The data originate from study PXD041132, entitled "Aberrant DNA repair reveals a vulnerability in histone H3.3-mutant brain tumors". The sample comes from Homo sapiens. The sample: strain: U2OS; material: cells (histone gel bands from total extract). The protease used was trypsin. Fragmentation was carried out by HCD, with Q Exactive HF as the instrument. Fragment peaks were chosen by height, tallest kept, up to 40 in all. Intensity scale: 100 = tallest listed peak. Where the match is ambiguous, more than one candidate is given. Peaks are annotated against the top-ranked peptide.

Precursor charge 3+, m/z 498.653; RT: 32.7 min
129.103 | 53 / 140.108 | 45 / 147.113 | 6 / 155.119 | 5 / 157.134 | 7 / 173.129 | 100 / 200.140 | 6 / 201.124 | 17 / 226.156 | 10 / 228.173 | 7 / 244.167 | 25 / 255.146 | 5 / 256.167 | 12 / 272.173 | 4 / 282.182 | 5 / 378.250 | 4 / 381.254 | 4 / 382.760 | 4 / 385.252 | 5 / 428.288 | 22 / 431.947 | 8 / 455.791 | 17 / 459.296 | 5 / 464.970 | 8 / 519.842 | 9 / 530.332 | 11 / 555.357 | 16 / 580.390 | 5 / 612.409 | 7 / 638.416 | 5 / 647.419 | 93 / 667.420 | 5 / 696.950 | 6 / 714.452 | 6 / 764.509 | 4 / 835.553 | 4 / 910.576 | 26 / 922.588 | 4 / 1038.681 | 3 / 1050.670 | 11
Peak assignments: {"y1-H2O": 129.103, "y1": 147.113, "a2": 173.129, "int AK": 200.140, "b2": 201.124, "y2-H2O": 226.156, "int K(prop)A-CO": 228.173, "y2": 244.167, "int K(prop)A": 256.167, "int PVK(prop)": 381.254, "y11^3+": 431.947, "y8^2+": 455.791, "y4": 459.296, "y12^3+": 464.970, "y9^2+": 519.842, "y5": 530.332, "y10^2+": 555.357, "y11-H2O^2+": 638.416, "y11^2+": 647.419, "int PVK(prop)ASK": 667.420, "y12^2+": 696.950, "y6": 714.452, "y8": 910.576, "y9": 1038.681}
Peptide matches: {"TVK(prop)AKPVK(prop)ASKPK": "90%"}
Mods: propionylation on K3 and propionylation on K8
Formula: C69H124N18O18
Theoretical neutral mass: 1492.9341 Da
Intensity explained: 77%
Protein match: Histone H1.0 (H1-0, P07305)
Precursor neutral mass: 1492.937 Da
Order not fixed by the main ion series: P6-V7, S10-K11